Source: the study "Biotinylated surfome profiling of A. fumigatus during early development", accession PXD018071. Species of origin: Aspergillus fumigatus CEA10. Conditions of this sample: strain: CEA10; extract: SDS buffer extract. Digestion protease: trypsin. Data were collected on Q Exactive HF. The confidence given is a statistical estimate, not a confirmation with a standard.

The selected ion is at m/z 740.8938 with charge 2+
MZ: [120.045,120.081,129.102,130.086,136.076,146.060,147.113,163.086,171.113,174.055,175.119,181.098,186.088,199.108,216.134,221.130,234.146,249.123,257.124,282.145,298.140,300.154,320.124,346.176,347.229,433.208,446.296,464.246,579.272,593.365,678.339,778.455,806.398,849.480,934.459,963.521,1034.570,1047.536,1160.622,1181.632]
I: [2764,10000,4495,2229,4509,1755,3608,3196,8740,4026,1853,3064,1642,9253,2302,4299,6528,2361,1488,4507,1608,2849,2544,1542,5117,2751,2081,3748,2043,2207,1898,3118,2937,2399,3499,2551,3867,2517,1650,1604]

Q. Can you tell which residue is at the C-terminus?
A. Residue: lysine (K).

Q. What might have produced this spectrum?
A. TPTFANAGQFVLSK
Conf.: firm, 99%

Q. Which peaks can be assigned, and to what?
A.
- F immonium, 120.08
- y1-H2O, 129.10
- y1-NH3, 130.09
- y1, 147.11
- a2, 171.11
- b2-H2O, 181.10
- int. AN, 186.09
- b2, 199.11
- y2-H2O, 216.13
- int. TF-CO, 221.13
- y2, 234.15
- int. TF, 249.12
- int. ANA, 257.12
- b3-H2O, 282.15
- b3, 300.15
- int. PTF, 346.18
- y3, 347.23
- y4, 446.30
- y5, 593.37
- y7, 778.46
- y8, 849.48
- y9, 963.52
- y10, 1034.57
- y11, 1181.63

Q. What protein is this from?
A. Uncharacterized protein (KXV57_000753, A0A229XM45), residues 256 to 269.

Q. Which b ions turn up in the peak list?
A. b2 and b3.

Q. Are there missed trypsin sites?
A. Missed sites: 0.